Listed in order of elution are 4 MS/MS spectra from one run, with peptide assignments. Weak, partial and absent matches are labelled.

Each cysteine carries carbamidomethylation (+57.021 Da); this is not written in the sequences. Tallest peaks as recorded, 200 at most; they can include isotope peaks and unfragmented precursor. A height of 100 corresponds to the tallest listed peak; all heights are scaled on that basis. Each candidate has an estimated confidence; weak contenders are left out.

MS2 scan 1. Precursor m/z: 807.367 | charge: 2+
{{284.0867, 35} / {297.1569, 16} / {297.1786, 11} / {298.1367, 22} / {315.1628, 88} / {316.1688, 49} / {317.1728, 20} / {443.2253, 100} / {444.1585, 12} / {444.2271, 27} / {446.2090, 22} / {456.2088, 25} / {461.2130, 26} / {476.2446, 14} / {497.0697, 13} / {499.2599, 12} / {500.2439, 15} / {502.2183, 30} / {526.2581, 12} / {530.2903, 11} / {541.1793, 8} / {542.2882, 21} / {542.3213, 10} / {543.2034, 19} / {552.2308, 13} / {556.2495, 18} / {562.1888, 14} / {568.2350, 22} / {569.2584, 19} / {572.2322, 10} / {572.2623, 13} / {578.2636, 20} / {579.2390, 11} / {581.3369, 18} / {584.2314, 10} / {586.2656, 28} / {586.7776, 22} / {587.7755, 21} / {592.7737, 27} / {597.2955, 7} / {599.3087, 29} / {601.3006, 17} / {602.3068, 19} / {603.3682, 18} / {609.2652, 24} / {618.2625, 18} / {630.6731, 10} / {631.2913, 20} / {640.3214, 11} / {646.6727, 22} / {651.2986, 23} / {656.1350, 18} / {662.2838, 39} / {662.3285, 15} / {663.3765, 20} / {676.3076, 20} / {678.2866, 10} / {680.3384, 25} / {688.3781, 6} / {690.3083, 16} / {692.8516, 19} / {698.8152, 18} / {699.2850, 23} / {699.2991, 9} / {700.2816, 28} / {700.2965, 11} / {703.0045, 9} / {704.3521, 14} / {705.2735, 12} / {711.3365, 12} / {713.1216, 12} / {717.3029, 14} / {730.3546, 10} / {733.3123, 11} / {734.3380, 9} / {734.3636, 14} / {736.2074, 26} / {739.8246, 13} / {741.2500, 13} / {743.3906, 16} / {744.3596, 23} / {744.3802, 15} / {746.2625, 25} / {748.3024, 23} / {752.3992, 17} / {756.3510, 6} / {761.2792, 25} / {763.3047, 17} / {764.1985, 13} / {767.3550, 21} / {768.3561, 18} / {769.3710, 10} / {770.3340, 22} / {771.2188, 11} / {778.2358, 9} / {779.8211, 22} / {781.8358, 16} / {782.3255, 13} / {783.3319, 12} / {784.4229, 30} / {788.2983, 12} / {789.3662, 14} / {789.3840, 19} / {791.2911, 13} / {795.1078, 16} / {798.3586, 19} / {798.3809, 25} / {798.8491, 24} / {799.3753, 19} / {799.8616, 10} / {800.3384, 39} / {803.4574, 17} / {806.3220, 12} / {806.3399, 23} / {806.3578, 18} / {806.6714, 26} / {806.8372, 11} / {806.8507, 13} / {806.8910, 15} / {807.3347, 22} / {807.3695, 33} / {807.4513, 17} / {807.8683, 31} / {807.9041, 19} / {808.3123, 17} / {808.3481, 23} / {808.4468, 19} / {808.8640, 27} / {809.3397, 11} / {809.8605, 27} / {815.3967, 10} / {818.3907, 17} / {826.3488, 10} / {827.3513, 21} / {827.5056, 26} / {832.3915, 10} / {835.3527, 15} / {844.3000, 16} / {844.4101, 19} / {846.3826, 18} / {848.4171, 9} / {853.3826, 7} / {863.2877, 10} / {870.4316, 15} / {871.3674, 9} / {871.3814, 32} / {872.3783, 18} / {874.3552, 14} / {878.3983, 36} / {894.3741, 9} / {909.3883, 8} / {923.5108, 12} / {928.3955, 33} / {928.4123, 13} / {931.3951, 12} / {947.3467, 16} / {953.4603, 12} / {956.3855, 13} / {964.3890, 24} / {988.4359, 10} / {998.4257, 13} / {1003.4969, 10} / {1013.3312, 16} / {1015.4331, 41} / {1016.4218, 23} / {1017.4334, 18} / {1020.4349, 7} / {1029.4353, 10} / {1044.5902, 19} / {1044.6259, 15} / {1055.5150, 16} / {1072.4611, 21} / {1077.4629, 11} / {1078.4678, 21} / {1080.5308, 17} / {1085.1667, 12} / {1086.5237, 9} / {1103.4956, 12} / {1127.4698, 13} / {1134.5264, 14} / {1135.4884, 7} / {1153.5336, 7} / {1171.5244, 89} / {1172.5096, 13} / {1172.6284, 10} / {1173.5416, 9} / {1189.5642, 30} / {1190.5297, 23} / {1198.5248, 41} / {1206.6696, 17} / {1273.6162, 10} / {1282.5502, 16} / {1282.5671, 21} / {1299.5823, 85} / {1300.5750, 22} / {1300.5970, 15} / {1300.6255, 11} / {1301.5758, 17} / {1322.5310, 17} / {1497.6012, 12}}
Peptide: TPQEN(deam)GATAGSGVQPAQ
Est. probability: 0.90
Calculated mass: 1612.7329 Da | Source protein: 1-acyl-sn-glycerol-3-phosphate acyltransferase beta (AGPAT2, O15120) | Position in protein: 262-278 | Organism: Homo sapiens | Residues whose order the peaks leave open: T1-E4, N5-A7, P15-Q17
Fragment assignments:
m/z 315.1628: y3 +PAQ
m/z 443.2253: y4 +Q
m/z 542.2882: y5 +V
m/z 599.3087: y6 +G
m/z 456.2088: b4
m/z 699.2850: b7 +N(deam)GA
m/z 800.3384: b8 +T
m/z 871.3814: b9 +A
m/z 928.3955: b10 +G
m/z 1015.4331: b11 +S
m/z 1072.4611: b12 +G
m/z 1171.5244: b13 +V
m/z 1299.5823: b14 +Q
m/z 297.1569: y3-H2O
m/z 298.1367: y3-NH3
m/z 782.3255: b8-H2O
m/z 853.3826: b9-H2O
m/z 998.4257: b11-NH3
m/z 1153.5336: b13-H2O
m/z 1282.5502: b14-NH3
m/z 798.3586: parent-H2O 2+
m/z 798.8491: parent-NH3 2+
m/z 807.3695: parent 2+
m/z 444.2271: y4 isotope
m/z 783.3319: b8-H2O isotope
m/z 807.8683: parent 2+ isotope
m/z 872.3783: b9 isotope
m/z 1300.5750: b14 isotope
m/z 1301.5758: b14 2nd isotope

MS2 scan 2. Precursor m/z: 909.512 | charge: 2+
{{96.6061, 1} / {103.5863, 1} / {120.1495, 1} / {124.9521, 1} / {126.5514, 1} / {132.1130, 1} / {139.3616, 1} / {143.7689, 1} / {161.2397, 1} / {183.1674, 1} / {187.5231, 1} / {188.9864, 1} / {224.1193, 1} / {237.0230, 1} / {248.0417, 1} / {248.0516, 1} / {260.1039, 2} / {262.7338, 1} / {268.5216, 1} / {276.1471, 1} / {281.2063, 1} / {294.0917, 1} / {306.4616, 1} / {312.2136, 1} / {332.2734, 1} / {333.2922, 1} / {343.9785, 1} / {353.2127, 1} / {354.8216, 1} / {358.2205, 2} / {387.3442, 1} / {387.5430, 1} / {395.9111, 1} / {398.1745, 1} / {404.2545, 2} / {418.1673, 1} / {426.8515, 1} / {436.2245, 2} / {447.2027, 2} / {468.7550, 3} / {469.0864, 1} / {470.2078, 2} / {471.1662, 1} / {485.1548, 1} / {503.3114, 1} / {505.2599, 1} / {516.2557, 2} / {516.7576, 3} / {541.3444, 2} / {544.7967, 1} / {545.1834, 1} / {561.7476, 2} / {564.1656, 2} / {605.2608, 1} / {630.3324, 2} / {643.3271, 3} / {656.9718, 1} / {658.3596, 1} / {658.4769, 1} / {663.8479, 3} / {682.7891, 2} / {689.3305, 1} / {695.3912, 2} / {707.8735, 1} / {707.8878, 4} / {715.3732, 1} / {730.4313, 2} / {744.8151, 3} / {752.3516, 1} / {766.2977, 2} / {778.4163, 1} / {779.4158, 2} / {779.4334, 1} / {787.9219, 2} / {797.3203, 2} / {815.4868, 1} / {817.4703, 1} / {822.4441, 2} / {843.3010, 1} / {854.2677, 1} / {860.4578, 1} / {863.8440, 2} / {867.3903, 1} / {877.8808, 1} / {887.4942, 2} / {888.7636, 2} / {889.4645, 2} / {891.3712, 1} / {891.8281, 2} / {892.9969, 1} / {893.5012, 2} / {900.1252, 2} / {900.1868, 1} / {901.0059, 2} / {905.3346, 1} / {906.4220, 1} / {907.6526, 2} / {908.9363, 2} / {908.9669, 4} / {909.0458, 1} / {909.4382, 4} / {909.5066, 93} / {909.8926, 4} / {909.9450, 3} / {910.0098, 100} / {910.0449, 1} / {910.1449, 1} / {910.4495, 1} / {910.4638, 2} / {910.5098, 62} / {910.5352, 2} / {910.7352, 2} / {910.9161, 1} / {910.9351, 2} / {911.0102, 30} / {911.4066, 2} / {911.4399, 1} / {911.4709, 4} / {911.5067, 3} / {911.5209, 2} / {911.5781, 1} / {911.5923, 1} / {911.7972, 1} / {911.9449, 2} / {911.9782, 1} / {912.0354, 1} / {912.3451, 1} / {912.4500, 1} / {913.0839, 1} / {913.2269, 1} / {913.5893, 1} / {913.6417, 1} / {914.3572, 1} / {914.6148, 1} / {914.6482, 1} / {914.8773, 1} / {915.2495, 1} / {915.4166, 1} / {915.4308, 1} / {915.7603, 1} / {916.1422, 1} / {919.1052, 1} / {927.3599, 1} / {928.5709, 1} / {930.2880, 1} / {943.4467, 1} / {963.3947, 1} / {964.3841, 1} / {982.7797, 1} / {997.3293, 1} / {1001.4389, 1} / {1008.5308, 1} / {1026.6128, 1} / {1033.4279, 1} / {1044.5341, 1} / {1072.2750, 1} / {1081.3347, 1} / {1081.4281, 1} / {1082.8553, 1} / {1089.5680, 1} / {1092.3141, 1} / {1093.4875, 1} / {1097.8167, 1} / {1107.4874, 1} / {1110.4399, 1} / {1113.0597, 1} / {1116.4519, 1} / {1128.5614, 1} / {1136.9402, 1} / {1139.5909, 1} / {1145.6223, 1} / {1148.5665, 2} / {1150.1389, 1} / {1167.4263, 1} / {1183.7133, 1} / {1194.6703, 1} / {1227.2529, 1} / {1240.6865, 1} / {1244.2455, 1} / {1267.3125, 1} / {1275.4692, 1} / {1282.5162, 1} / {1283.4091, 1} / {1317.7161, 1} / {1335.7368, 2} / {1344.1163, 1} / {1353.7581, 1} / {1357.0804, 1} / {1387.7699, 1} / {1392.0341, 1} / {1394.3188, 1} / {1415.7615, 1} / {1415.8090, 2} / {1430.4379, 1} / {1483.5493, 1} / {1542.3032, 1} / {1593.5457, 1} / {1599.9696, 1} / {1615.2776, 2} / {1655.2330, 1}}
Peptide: no confident match

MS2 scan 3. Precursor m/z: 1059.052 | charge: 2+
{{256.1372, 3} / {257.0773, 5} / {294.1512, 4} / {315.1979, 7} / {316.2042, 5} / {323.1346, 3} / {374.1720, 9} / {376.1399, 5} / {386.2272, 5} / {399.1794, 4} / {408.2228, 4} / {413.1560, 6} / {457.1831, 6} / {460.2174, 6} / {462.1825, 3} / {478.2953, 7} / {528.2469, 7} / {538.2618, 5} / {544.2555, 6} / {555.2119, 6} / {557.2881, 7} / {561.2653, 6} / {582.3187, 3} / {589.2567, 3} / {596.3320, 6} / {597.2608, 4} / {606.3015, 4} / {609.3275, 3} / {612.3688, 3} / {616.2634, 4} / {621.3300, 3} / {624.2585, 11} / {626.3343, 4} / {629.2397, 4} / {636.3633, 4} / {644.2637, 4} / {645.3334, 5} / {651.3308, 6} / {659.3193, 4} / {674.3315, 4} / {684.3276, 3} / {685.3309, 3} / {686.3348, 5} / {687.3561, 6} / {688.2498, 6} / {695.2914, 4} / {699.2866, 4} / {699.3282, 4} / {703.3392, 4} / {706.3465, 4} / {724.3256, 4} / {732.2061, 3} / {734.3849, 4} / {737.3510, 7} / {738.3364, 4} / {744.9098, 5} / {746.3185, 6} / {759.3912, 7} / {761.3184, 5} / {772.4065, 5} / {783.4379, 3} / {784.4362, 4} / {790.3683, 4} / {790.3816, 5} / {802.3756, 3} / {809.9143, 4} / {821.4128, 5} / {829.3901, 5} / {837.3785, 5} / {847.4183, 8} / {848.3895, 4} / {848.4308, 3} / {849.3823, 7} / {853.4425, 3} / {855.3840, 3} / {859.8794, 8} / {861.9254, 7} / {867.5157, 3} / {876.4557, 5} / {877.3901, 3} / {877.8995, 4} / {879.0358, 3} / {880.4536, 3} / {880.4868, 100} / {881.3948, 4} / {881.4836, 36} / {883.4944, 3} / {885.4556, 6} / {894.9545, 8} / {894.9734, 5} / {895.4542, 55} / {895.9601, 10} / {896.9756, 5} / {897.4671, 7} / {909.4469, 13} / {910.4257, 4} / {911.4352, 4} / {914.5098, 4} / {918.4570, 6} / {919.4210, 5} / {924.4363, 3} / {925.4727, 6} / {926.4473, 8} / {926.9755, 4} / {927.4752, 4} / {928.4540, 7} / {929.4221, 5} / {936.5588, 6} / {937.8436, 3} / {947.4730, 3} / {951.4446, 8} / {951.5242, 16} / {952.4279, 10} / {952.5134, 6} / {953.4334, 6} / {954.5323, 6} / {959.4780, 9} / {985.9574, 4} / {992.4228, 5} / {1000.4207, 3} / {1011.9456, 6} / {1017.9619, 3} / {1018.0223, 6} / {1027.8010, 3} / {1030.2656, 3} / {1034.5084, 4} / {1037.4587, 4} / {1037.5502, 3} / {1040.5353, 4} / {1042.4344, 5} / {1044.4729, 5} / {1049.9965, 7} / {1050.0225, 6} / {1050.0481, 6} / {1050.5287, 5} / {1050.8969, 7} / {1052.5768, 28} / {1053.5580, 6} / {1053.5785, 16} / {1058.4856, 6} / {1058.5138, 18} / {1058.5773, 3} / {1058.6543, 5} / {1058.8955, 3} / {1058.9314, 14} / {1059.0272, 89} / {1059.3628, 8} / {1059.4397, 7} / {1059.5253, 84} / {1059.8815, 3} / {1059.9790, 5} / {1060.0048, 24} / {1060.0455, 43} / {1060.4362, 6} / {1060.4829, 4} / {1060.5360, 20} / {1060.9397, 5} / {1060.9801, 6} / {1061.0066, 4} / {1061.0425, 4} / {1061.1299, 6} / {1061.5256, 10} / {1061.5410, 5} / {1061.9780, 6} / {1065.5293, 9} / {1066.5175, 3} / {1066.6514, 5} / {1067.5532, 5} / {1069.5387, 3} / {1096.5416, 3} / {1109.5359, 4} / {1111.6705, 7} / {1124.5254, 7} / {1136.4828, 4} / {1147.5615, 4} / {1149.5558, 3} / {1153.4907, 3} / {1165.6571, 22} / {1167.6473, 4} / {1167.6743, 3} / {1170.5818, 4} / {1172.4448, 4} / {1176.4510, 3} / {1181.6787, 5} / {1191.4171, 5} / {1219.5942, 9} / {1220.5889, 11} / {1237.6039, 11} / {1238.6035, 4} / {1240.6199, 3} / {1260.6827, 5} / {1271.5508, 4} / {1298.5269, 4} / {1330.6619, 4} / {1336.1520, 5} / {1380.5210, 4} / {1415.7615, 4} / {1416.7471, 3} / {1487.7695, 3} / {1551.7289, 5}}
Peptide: LSQPFESYITAPPGTAAAPAK
Est. probability: 0.90
Calculated mass: 2116.0841 Da | Source protein: Distal membrane-arm assembly complex protein 1 (DMAC1, Q96GE9) | Position in protein: 5-25 | Organism: Homo sapiens | Residues whose order the peaks leave open: L1-Q3, P4-E6, S7-Y8, P13-A18, P19-K21
Fragment assignments:
m/z 315.1979: y3 +PAK
m/z 783.4379: y9
m/z 880.4868: y10 +P
m/z 951.5242: y11 +A
m/z 1052.5768: y12 +T
m/z 1165.6571: y13 +I
m/z 1415.7615: y15 +SY
m/z 894.9545: y18 2+ +PFE
m/z 952.4279: b8
m/z 1065.5293: b9 +I
m/z 1237.6039: b11 +TA
m/z 408.2228: b4-H2O
m/z 684.3276: b6-H2O
m/z 685.3309: b6-NH3
m/z 1149.5558: b10-NH3
m/z 1219.5942: b11-H2O
m/z 1220.5889: b11-NH3
m/z 1050.0481: parent-H2O 2+
m/z 374.1720: int. PFE
m/z 460.2174: int. SQPF
m/z 737.3510: int. PFESYI
m/z 881.4836: y10 isotope
m/z 953.4334: b8 isotope
m/z 1053.5785: y12 isotope
m/z 1238.6035: b11 isotope

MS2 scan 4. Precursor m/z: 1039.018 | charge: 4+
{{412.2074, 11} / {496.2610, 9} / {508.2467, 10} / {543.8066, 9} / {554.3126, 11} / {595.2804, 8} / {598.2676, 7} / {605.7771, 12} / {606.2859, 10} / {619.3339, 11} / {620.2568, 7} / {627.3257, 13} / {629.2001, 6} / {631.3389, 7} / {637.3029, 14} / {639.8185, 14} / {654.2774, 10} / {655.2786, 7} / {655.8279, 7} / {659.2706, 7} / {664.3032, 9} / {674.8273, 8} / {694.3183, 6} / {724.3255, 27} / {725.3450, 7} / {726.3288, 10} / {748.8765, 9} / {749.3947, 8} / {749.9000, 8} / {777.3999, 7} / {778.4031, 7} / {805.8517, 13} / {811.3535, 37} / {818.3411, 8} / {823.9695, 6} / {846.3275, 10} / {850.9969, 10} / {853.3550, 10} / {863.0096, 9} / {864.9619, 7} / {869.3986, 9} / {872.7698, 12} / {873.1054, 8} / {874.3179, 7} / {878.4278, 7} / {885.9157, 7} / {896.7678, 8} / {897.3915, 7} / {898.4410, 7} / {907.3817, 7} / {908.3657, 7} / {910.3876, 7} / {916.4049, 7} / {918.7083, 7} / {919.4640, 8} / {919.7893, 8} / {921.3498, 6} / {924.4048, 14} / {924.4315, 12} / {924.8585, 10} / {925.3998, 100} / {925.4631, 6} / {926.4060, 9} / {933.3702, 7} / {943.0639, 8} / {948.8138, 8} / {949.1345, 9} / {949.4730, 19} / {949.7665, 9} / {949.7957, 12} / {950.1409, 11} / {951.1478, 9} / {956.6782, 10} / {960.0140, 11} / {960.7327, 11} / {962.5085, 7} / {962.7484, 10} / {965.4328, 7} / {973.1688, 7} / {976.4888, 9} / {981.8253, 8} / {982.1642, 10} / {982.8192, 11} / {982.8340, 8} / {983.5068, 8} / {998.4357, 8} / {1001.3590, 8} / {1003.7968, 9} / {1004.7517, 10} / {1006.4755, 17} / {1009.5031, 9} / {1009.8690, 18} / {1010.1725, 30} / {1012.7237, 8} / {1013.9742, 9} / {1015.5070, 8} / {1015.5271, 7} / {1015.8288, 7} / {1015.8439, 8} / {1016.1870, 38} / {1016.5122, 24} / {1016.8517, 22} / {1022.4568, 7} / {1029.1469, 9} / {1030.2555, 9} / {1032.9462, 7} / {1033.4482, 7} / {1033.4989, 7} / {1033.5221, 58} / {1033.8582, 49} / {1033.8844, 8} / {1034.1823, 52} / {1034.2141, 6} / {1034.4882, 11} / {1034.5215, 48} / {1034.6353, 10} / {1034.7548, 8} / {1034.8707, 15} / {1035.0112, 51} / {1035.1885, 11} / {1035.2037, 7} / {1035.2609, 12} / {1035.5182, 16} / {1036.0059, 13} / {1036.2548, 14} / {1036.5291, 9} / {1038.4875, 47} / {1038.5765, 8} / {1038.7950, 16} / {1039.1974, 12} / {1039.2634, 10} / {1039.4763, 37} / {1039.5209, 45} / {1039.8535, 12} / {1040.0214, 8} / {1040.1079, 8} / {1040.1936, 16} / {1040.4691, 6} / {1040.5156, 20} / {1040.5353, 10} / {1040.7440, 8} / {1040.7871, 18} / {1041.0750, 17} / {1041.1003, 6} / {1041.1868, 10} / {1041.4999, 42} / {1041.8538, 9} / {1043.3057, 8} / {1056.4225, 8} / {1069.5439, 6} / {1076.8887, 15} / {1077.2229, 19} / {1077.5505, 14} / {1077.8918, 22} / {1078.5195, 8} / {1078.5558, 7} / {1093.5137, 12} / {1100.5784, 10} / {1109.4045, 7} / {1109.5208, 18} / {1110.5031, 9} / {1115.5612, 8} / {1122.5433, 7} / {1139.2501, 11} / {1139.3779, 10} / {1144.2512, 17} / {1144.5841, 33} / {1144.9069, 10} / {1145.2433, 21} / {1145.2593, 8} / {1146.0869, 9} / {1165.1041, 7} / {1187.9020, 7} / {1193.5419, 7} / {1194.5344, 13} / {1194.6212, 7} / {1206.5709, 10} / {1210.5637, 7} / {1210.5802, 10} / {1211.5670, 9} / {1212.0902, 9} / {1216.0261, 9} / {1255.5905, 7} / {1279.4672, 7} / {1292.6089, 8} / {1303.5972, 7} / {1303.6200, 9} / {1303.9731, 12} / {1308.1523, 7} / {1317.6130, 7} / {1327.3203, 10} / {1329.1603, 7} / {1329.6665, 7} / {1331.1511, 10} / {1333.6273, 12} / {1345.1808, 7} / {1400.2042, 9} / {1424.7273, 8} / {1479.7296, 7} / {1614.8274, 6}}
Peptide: AALPSHVVTMLDNFPTNLHPMSQLSAAVTALNSESN(deam)FAR
Est. probability: 0.55
Fragment assignments:
m/z 508.2467: y4
m/z 595.2804: y5 +S
m/z 724.3255: y6 +E
m/z 811.3535: y7 +S
m/z 925.3998: y8 +N
m/z 1109.5208: y10 +AL
m/z 1210.5802: y11 +T
m/z 605.7771: y11 2+
m/z 1329.1603: y25 2+
m/z 748.8765: b14 2+
m/z 1308.1523: b24 2+
m/z 948.8138: b27 3+ +SAA
m/z 981.8253: b28 3+ +V
m/z 1015.5070: b29 3+ +T
m/z 1614.8274: b31 2+ +AL
m/z 1076.8887: b31 3+
m/z 907.3817: y8-H2O
m/z 908.3657: y8-NH3
m/z 1193.5419: y11-NH3
m/z 1292.6089: y12-NH3
m/z 925.4631: y18-NH3 2+
m/z 1479.7296: b14-NH3
m/z 1069.5439: b20-H2O 2+
m/z 1034.7548: parent-NH3 4+
m/z 926.4060: y8 isotope
m/z 982.1642: b28 3+ isotope
m/z 1015.8439: b29 3+ isotope
m/z 1077.2229: b31 3+ isotope
m/z 1077.5505: b31 3+ 2nd isotope
m/z 1077.8918: b31 3+ 3rd isotope
m/z 1329.6665: y25 2+ isotope

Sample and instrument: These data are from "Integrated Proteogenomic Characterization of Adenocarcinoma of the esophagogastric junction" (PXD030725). Species: Homo sapiens. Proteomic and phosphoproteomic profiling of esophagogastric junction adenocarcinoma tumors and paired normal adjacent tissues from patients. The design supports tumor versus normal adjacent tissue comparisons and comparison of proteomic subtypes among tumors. Conditions of this sample: material: esophagogastric junction tissue. Enzyme used for proteolysis: trypsin. Instrument: autoflex.